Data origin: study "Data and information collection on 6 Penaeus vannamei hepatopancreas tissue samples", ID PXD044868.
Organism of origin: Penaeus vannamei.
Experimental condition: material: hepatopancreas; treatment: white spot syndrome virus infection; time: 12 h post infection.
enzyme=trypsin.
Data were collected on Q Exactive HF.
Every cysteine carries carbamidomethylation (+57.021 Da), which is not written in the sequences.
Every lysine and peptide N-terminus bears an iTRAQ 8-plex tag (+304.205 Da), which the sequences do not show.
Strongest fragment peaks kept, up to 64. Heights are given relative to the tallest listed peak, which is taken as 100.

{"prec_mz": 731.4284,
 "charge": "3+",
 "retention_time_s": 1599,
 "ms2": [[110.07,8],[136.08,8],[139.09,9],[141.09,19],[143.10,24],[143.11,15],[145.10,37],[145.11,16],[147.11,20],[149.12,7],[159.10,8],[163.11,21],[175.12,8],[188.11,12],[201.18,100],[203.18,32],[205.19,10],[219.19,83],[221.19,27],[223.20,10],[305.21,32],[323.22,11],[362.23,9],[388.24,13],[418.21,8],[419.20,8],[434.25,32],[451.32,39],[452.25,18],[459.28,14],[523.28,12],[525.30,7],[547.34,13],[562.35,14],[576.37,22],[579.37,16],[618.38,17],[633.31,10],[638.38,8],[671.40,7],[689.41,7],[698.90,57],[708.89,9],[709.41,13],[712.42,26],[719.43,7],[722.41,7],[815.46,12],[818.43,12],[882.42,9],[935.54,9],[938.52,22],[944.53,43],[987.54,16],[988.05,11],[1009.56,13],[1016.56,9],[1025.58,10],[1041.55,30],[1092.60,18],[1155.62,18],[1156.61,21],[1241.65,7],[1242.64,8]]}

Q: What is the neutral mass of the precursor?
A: Using (m/z − 1.00728) × 3, the mass is 2191.263 Da.

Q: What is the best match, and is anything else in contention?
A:
1. ELATKPEGSGYK, 99%

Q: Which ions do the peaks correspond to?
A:
* 451.32 = y1
* 671.40 = y3
* 815.46 = y5
* 1041.55 = y7
* 434.25 = b1
* 547.34 = b2
* 618.38 = b3
* 719.43 = b4
* 576.37 = b5 2+
* 689.41 = b7 2+
* 709.41 = b8-NH3 2+
* 136.08 = immonium Y

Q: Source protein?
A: Peptidyl-prolyl cis-trans isomerase (C7M84_000601, A0A3R7N980), residues 91 to 102.

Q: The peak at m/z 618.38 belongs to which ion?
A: The ion b3 gives the peak at m/z 618.38; it corresponds to the first 3 residues (ELA), charge 1+.

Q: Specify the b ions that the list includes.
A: b1, b2, b3, b4, b5 and b7.